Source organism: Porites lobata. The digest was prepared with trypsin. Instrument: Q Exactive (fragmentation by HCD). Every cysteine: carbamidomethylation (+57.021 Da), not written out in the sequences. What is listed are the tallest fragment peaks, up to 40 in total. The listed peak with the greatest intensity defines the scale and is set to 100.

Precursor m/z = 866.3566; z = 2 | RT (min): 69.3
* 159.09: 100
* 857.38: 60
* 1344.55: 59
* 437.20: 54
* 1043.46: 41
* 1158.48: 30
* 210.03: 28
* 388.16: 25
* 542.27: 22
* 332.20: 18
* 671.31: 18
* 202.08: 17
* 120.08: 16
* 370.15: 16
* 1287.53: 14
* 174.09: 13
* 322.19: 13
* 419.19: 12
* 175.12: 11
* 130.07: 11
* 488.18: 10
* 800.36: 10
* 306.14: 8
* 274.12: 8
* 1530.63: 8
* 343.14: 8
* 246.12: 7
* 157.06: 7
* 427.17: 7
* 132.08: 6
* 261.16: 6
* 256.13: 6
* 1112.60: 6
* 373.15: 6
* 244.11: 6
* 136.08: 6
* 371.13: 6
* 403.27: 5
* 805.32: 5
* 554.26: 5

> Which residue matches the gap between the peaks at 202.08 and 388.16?
Taking the difference yields 186.08, in agreement with tryptophan (W), residue mass 186.08.

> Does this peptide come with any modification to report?
Nope.

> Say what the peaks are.
y1 175.12 | y2 322.19 | y4 542.27 | y5 671.31 | y6 800.36 | y7 857.38 | y8 1043.46 | y9 1158.48 | y10 1287.53 | y11 1344.55 | y12 1530.63 | b2 202.08 | b3 388.16 | b3-H2O 370.15 | b3-NH3 371.13 | b4-H2O 427.17 | a2 174.09 | int(WG) 244.11 | int(SW-CO) 246.12 | int(SW) 274.12 | int(WGE) 373.15 | int(WGED) 488.18 | F immonium 120.08 | Y immonium 136.08 | W immonium 159.09

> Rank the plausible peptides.
* NSWGEDWGEEGYFR, near certain

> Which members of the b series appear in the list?
b2 and b3.

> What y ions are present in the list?
y1, y2, y4, y5, y6, y7, y8, y9, y10, y11 and y12.

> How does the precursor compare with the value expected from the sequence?
Theoretical m/z 866.3553; mass error +1.5 ppm.

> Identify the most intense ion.
Ion W immonium is the peak at m/z 159.09: the immonium ion of tryptophan.